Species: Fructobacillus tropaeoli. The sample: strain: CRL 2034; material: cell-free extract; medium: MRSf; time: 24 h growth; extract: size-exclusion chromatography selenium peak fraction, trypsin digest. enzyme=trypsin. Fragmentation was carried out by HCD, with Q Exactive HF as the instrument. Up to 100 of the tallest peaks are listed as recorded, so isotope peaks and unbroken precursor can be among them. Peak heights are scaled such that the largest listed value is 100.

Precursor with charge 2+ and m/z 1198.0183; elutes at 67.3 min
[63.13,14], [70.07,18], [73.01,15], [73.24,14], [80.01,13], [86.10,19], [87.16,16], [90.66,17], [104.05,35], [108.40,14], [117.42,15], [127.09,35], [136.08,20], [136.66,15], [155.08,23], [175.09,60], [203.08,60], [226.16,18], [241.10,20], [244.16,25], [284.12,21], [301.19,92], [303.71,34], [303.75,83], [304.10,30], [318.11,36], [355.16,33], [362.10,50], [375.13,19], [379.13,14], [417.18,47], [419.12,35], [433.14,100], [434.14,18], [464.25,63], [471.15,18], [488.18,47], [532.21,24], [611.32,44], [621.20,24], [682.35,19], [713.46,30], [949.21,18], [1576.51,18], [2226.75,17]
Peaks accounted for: y2 +PK (244.16), y3 +G (301.19), y4 +Y (464.25), y5 +F (611.32), y6 +A (682.35), b2 +AM (203.08), b3 +D (318.11), b4 +D (433.14), b6 +MG (621.20), y2-H2O (226.16), a2 (175.09), int. PG-CO (127.09), int. PG (155.08), int. PGE (284.12), int. DMG (304.10), int. EAPG (355.16), int. MDD (362.10), int. DMGL (417.18), int. DDMG (419.12), P immonium (70.07), L/I immonium (86.10), M immonium (104.05), Y immonium (136.08), b4 iso1 (434.14)
Putative peptide: AMDDMGLDYFEAPGEAAFYGPK
Certainty: 0.90
PTMs: none
Elemental formula: C108H151N23O35S2
Mass error: +1.5 ppm
Share of listed intensity explained: 66%
Source protein: Threonine--tRNA ligase (thrS, A0A3F3GWV5)
Species: Fructobacillus tropaeoli
Observed mass: 2394.022 Da